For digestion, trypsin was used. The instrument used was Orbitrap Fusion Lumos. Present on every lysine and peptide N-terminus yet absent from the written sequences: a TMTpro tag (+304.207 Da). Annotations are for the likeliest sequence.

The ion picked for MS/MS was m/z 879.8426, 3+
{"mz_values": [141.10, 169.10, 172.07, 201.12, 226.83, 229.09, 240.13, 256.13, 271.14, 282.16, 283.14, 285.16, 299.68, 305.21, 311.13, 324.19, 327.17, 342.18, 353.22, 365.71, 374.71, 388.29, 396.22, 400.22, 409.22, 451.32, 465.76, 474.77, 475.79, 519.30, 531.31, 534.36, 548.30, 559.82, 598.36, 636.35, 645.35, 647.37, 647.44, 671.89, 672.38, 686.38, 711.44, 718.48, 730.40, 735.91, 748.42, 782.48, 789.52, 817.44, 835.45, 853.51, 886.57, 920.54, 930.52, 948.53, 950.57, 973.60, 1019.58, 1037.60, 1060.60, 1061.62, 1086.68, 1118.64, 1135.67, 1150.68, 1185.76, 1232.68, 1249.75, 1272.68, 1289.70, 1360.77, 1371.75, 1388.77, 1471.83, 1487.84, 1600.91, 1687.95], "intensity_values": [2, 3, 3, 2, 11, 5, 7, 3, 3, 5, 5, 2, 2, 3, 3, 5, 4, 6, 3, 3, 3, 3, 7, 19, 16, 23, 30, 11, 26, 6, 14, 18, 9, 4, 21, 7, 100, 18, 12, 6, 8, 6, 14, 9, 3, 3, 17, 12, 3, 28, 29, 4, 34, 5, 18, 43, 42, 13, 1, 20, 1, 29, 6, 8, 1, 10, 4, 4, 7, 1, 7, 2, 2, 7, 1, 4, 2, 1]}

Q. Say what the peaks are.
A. y1 = 451.32, y2 = 598.36, y2²⁺ = 299.68, y3 = 711.44, y4 = 782.48, y5 = 853.51, y6 = 950.57, y6²⁺ = 475.79, y7 = 1037.60, y7²⁺ = 519.30, y8 = 1150.68, y9 = 1249.75, b2 = 548.30, b3 = 647.37, b4 = 748.42, b5 = 835.45, b6 = 948.53, b7 = 1061.62, b8 = 1118.64, b9 = 1232.68, b10 = 1289.70, b11 = 1388.77, b12 = 1487.84, b13 = 1600.91, b14 = 1687.95, y2-CH4SO = 534.36, y3-CH4SO = 647.44, y4-CH4SO = 718.48, y5-CH4SO = 789.52, y6-CH4SO = 886.57, y7-CH4SO = 973.60, y7-H2O = 1019.58, y8-CH4SO = 1086.68, y9-CH4SO = 1185.76, b4-H2O = 730.40, b5-H2O = 817.44, b6-H2O = 930.52, b10-NH3 = 1272.68, b11-NH3 = 1371.75, a6 = 920.54, a11 = 1360.77, PA-CO internal = 141.10, PA internal = 169.10, GN internal = 172.07, VT internal = 201.12, GNG internal = 229.09, PAA internal = 240.13, SPA internal = 256.13, NGV internal = 271.14, IGN internal = 285.16, SPAA internal = 327.17, IGNG internal = 342.18, PAAL internal = 353.22, tag ion = 305.21

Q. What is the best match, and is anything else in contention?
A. ENVTSIIGNGVVLSPAALM(ox)K
Conf.: 99%

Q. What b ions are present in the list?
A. b2, b3, b4, b5, b6, b7, b8, b9, b10, b11, b12, b13 and b14.

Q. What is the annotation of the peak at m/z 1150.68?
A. The peak at m/z 1150.68 is the ion y8, which here means the last 8 residues (LSPAALMK), charge 1+.

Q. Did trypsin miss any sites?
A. Zero.